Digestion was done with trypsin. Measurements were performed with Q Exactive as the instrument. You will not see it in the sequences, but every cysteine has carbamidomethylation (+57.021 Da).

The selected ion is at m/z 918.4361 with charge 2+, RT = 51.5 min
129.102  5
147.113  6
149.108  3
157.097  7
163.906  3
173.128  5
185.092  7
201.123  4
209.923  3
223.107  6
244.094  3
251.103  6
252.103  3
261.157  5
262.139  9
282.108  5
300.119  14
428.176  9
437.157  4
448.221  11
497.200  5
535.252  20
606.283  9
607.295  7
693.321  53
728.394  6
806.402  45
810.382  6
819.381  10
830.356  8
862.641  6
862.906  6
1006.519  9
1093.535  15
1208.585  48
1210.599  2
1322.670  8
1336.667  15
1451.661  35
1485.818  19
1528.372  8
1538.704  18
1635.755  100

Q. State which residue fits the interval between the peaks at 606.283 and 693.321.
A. The separation is 87.038, consistent with serine (S) at residue mass 87.032.

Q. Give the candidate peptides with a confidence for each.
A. {"ISPSDQS[Formyl]STVISASWDK": 0.85, "something else": 0.15}

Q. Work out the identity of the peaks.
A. y15 1635.76 | y6 693.32 | y11 1208.59 | y7 806.40 | y13 1451.66 | y4 535.25 | y14 1538.70 | y10 1093.54 | internal PSD 300.12 | y3 448.22 | internal PSDQ 428.18 | y9 1006.52 | y5 606.28 | y2 262.14 | b8 830.36 | internal SP-28 157.10 | internal SP 185.09 | y1 147.11 | internal PSD-18 282.11 | y1-18 129.10 | a2 173.13 | b2 201.12 | internal DQ 244.09

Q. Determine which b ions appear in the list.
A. b2 and b8.

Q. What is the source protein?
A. Small ribosomal subunit protein RACK1 (ASC1, P83774), residues 157 to 173.

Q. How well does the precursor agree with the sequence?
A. Expected m/z 918.4365; deviation -0.5 ppm.